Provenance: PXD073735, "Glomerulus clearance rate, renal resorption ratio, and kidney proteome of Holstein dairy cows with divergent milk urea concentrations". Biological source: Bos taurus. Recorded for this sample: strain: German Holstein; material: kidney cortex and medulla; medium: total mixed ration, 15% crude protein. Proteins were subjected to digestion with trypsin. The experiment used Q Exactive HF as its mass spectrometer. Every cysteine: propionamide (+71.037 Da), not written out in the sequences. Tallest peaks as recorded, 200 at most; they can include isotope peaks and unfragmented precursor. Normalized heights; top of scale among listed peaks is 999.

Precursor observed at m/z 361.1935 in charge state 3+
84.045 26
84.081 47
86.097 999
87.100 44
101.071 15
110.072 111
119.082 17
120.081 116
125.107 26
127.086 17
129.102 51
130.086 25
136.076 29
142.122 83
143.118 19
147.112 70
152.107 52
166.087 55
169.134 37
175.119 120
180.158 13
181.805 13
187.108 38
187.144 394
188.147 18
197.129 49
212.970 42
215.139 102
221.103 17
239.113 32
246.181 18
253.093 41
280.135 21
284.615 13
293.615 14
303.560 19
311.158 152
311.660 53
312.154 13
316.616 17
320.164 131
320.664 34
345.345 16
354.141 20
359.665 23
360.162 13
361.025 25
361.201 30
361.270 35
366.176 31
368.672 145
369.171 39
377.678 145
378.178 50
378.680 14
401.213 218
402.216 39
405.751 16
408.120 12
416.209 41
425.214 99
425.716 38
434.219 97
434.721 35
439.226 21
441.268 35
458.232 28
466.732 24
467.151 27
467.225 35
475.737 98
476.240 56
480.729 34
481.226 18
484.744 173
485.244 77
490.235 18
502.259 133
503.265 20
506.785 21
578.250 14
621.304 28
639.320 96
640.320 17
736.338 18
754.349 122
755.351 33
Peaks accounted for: 84.045 [Imm-E-H2O]; 86.097 [Imm-L/I]; 87.100 [Imm-L/I isotope]; 110.072 [Imm-H]; 175.119 [y1+]; 187.144 [a2+]; 188.147 [a2+ isotope]; 197.129 [b2-H2O+]; 215.139 [b2+]; 221.103 [int(HT-H2O)]; 239.113 [int(HT)]; 253.093 [int(DH)]; 311.158 [y5-H2O++]; 311.660 [y5-H2O++ isotope]; 320.164 [y5++]; 320.664 [y5++ isotope]; 354.141 [int(DHT)]; 366.176 [int(IDH)]; 368.672 [y6-H2O++]; 369.171 [y6-H2O++ isotope]; 377.678 [y6++]; 378.178 [y6++ isotope]; 378.680 [y6++ 2nd isotope]; 401.213 [y3+]; 402.216 [y3+ isotope]; 425.214 [y7-H2O++]; 425.716 [y7-H2O++ isotope]; 434.219 [y7++]; 434.721 [y7++ isotope]; 467.225 [int(TIDH)]; 475.737 [y8-H2O++]; 476.240 [y8-H2O++ isotope]; 484.744 [y8++]; 485.244 [y8++ isotope]; 502.259 [y4+]; 503.265 [y4+ isotope]; 621.304 [y5-H2O+]; 639.320 [y5+]; 640.320 [y5+ isotope]; 736.338 [y6-H2O+]; 754.349 [y6+]; 755.351 [y6+ isotope]
Ranked matches:
1. LTIDHTPER, very high, 99%
Mods: none | Calculated mass: 1080.5564 Da | Precursor error: +2.1 ppm | Protein: Protein phosphatase Mn(2+)-dependent 1K (PPM1K, Q2PC20) | Species: Bos taurus | Neutral mass: 1080.559 Da | Order taken from the database: P7-E8